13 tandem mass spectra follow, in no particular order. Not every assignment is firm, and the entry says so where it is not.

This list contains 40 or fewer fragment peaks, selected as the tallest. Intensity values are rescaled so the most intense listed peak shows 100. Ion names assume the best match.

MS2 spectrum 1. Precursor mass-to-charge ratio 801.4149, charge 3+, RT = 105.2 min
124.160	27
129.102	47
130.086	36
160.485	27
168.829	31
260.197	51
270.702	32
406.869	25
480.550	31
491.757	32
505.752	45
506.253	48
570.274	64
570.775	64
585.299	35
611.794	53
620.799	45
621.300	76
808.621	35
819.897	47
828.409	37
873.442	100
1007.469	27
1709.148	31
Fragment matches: 260.197: y2, 873.442: b7, 505.752: b8(2+), 570.274: b9(2+), 620.799: b10(2+), 828.409: b14(2+), 130.086: y1-17, 611.794: b10-18(2+), 819.897: b14-17(2+), 129.102: a1, 506.253: b8(2+) M+1, 570.775: b9(2+) M+1
Candidate: (+43.01)-IRPNMFAHETVTQSLC(+57.02)TLLK (30%)

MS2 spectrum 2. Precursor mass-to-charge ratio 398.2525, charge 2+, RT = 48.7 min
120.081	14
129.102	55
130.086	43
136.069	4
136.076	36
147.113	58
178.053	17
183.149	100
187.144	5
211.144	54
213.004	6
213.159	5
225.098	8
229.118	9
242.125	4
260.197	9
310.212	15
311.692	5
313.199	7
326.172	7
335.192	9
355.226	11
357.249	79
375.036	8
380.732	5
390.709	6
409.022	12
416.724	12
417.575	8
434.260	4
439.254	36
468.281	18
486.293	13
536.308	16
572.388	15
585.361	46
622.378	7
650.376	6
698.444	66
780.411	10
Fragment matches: 147.113: y1, 260.197: y2, 357.249: y3, 486.293: y4, 585.361: y5, 698.444: y6, 211.144: b2, 310.212: b3, 439.254: b4, 536.308: b5, 129.102: y1-18, 130.086: y1-17, 468.281: y4-18, 183.149: a2, 213.159: internal LV, 229.118: internal VE, 326.172: internal VEP
Candidate: PLVEPIK (99%)

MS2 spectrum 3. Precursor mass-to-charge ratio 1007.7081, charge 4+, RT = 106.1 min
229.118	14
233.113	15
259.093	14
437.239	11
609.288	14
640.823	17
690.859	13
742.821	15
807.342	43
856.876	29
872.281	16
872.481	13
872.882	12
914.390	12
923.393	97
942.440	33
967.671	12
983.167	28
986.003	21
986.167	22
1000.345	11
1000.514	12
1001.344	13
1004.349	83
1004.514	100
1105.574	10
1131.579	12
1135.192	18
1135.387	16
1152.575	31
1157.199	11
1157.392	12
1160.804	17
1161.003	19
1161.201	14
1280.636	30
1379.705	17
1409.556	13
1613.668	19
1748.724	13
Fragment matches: 233.113: y2, 1409.556: y13, 1748.724: y16, 923.393: y17(2+), 942.440: b9, 1152.575: b11, 1280.636: b12, 1379.705: b13, 914.390: y17-18(2+), 437.239: internal PPLE, 609.288: internal PPLEGD
Candidate: LGLGIDEDEPIQVEESSVGDVPPLEGDADDASRMEEVD via the M+1 peak (60%)

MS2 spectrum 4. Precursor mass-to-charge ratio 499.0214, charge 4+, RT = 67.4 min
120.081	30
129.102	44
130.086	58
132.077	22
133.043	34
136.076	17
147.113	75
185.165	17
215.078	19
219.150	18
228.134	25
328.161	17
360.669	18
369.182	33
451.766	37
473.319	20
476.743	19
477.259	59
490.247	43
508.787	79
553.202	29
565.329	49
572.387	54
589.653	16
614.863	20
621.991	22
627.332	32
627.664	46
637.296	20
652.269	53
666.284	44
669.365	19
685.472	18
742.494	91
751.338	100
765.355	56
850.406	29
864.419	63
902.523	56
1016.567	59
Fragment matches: 147.113: y1, 473.319: y4, 572.387: y5, 685.472: y6, 742.494: y7, 902.523: y8, 451.766: y8(2+), 1016.567: y9, 508.787: y9(2+), 565.329: y10(2+), 614.863: y11(2+), 627.332: y16(3+), 228.134: b2, 666.284: b5, 765.355: b6, 864.419: b7, 129.102: y1-18, 130.086: y1-17, 553.202: internal NDH(+57.02)E, 133.043: imm(C(cam)), 627.664: y16(3+) M+1
Candidate: LNDH(+57.02)EVVINC(+57.02)GIVRGLK (45%); or LNDHE(+57.02)VVINC(+57.02)GIVRGLK (10%); or (+57.02)-LNDHEVVINC(+57.02)GIVRGLK (10%); or LND(+57.02)HEVVINC(+57.02)GIVRGLK (5%)

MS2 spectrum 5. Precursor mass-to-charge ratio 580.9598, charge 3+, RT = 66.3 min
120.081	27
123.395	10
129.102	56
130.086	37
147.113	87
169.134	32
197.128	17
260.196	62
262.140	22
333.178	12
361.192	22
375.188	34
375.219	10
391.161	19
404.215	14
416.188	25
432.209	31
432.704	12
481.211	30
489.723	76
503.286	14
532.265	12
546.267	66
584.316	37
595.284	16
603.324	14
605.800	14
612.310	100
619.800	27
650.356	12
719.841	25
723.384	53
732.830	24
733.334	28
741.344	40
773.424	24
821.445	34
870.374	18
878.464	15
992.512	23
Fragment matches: 147.113: y1, 260.196: y2, 375.219: y3, 503.286: y4, 650.356: y5, 878.464: y7, 992.512: y8, 416.188: b3, 612.310: b5, 375.188: b6(2+), 432.209: b7(2+), 489.723: b8(2+), 546.267: b9(2+), 619.800: b10(2+), 741.344: b12(2+), 129.102: y1-18, 130.086: y1-17, 595.284: b5-17, 481.211: b8-17(2+), 732.830: b12-17(2+), 584.316: a5, 169.134: internal PV-28, 197.128: internal PV, 391.161: internal FQD, 120.081: imm(F), 733.334: b12-17(2+) M+1
Candidate: (+43.01)-SREPVHNDLFQDIK (75%)

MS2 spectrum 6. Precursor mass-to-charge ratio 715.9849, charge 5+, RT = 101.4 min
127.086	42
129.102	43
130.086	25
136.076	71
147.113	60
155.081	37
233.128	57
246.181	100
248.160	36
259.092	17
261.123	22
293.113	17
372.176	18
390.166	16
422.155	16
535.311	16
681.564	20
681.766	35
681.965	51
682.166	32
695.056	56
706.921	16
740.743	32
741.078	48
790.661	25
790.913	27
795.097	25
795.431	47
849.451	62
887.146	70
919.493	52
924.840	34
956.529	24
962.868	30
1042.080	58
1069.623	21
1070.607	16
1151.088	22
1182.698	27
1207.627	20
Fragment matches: 147.113: y1, 246.181: y2, 1042.080: y18(2+), 695.056: y18(3+), 740.743: y19(3+), 795.097: y20(3+), 849.451: y21(3+), 887.146: y22(3+), 924.840: y23(3+), 681.564: y28(5+), 129.102: y1-18, 130.086: y1-17, 127.086: internal GP-28, 155.081: internal GP, 233.128: internal PY-28, 259.092: internal EE, 261.123: internal PY, 293.113: internal YE, 372.176: internal EEL, 390.166: internal PYE, 422.155: internal YEE, 136.076: imm(Y), 681.766: y28(5+) M+1, 681.965: y28(5+) M+2, 682.166: y28(5+) M+3, 741.078: y19(3+) M+1, 795.431: y20(3+) M+1
Candidate: IGPYEELIIYYHPVTNRHLGFARVVFQDVK via the M+2 peak (85%)

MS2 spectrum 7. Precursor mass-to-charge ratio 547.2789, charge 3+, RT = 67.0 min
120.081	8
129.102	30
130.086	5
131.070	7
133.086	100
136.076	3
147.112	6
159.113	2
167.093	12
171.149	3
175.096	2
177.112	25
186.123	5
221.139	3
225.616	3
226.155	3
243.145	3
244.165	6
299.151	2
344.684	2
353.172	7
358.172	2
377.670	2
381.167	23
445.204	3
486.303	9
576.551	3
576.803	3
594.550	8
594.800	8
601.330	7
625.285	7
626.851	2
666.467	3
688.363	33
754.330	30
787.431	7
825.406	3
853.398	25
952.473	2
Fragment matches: 147.112: y1, 244.165: y2, 486.303: y5, 601.330: y6, 688.363: y7, 344.684: y7(2+), 787.431: y8, 381.167: b2, 625.285: b4, 754.330: b5, 377.670: b5(2+), 853.398: b6, 952.473: b7, 129.102: y1-18, 130.086: y1-17, 226.155: y2-18, 167.093: a1, 353.172: a2, 825.406: a6, 186.123: internal GK, 243.145: internal GGK, 358.172: internal DGGK, 120.081: imm(F)
Candidate: (+57.02)-HWPFEVVSDGGKPK (50%); or H(+57.02)WPFEVVSDGGKPK (25%)

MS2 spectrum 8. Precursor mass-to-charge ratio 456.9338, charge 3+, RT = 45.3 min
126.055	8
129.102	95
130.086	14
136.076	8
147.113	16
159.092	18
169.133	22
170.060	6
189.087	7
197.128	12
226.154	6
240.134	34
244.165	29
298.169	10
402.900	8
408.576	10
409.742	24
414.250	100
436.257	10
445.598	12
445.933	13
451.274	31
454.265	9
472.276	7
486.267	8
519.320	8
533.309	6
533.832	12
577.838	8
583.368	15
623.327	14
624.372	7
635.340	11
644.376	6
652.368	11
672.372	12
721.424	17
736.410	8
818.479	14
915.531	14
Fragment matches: 147.113: y1, 244.165: y2, 624.372: y6, 721.424: y7, 818.479: y8, 409.742: y8(2+), 915.531: y9, 454.265: b4, 129.102: y1-18, 130.086: y1-17, 226.154: y2-18, 240.134: b2-18, 436.257: b4-18, 533.309: b5-18
Candidate: EKPVPPPT(-18.01)PTVPK (45%); or EKPVPPPTPT(-18.01)VPK (45%)

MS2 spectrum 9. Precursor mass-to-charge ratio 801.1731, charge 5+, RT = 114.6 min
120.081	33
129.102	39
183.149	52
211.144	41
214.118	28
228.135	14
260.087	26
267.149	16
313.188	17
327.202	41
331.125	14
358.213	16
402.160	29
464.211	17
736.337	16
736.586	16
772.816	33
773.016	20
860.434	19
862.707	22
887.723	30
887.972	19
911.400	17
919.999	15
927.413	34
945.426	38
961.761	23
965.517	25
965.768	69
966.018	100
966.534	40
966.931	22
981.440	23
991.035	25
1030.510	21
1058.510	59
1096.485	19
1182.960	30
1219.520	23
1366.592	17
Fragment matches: 860.434: y8, 1096.485: y19(2+), 1219.520: y21(2+), 1366.592: y23(2+), 911.400: y23(3+), 981.440: y25(3+), 945.426: b8, 1058.510: b9, 129.102: y1-18, 927.413: b8-18, 464.211: b8-18(2+), 1030.510: a9, 358.213: internal PLF, 120.081: imm(F)
Candidate: DEEVRNTTIPLFFDMMQ(+0.98)TEYSHSVMHGETESPLK via the M+2 peak (30%); or DEEVRNTTIPLFFDMMQTEYSHSVMHGETESPLK via the M+3 peak (30%)

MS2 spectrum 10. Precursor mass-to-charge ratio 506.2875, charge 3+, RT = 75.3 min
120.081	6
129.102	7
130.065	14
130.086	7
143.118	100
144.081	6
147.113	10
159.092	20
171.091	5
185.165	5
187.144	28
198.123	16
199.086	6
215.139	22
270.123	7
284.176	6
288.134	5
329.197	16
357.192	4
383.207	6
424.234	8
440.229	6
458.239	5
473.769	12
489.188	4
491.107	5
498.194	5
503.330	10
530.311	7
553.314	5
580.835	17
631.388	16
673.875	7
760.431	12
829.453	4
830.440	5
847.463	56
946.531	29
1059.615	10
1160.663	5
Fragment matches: 147.113: y1, 503.330: y4, 631.388: y5, 760.431: y6, 847.463: y7, 424.234: y7(2+), 946.531: y8, 473.769: y8(2+), 1059.615: y9, 530.311: y9(2+), 1160.663: y10, 580.835: y10(2+), 673.875: y11(2+), 357.192: b2, 458.239: b3, 129.102: y1-18, 130.086: y1-17, 829.453: y7-18, 830.440: y7-17, 440.229: b3-18, 553.314: b4-18, 143.118: a1, 329.197: a2, 187.144: internal TL-28, 215.139: internal TL, 270.123: internal WT-18, 288.134: internal WT, 159.092: imm(W)
Candidate: (+57.02)-LWTLVSEQSRLK (80%)

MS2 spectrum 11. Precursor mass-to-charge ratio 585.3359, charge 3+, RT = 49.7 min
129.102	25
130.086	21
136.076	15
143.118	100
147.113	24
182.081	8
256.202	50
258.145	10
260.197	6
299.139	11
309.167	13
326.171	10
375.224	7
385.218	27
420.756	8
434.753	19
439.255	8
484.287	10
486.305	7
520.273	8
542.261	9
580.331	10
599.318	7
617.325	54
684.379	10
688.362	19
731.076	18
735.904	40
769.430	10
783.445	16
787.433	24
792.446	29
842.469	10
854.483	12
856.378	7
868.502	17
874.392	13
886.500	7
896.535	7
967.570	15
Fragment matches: 147.113: y1, 520.273: y5, 617.325: y6, 309.167: y6(2+), 688.362: y7, 787.433: y8, 886.500: y9, 735.904: y14(2+), 792.446: y15(2+), 769.430: b6, 385.218: b6(2+), 868.502: b7, 434.753: b7(2+), 967.570: b8, 484.287: b8(2+), 129.102: y1-18, 130.086: y1-17, 258.145: y2-17, 599.318: y6-18, 783.445: y15-18(2+), 143.118: a1, 256.202: a2
Candidate: (+57.02)-LLSNRQVVVAPSSAQK (85%)

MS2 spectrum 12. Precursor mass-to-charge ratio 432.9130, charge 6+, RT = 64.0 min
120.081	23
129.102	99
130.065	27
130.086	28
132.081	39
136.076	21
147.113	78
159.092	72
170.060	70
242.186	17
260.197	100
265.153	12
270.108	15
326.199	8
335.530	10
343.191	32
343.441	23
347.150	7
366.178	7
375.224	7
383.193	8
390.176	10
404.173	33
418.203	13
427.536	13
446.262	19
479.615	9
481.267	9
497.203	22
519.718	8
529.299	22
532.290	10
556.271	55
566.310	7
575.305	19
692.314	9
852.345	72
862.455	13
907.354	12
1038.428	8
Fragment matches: -
Candidate: no peptide assigned

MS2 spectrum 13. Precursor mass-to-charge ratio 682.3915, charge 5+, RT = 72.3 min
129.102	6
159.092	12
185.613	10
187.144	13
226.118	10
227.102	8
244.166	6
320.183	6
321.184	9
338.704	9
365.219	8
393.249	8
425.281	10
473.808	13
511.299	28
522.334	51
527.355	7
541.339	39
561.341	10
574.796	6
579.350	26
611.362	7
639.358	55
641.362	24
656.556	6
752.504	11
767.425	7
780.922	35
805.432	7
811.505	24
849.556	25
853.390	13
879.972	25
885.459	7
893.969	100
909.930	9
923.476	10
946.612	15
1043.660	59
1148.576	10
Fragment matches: 527.355: y5, 752.504: y7, 849.556: y8, 425.281: y8(2+), 946.612: y9, 473.808: y9(2+), 1043.660: y10, 522.334: y10(2+), 811.505: y16(2+), 541.339: y16(3+), 511.299: b4, 639.358: b5, 320.183: b5(2+), 780.922: b13(2+), 893.969: b15(2+), 129.102: y1-18, 885.459: b15-17(2+), 611.362: a5, 226.118: internal QP, 227.102: internal PE, 393.249: internal PPVV, 579.350: internal PPVVSV
Candidate: (+57.02)-RSPLQPQQQGRVQPEPPVVSVPPPPKPAIVK (35%)

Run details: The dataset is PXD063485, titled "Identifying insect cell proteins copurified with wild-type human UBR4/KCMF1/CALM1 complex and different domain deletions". Origin (species): Trichoplusia ni. Experimental condition: strain: High Five cells; material: purified recombinant human UBR4/KCMF1/CALM1 complex with copurified insect proteins; extract: HisTrap affinity and size-exclusion purification. enzyme=trypsin. Recorded with HCD fragmentation (instrument: Orbitrap Exploris 480).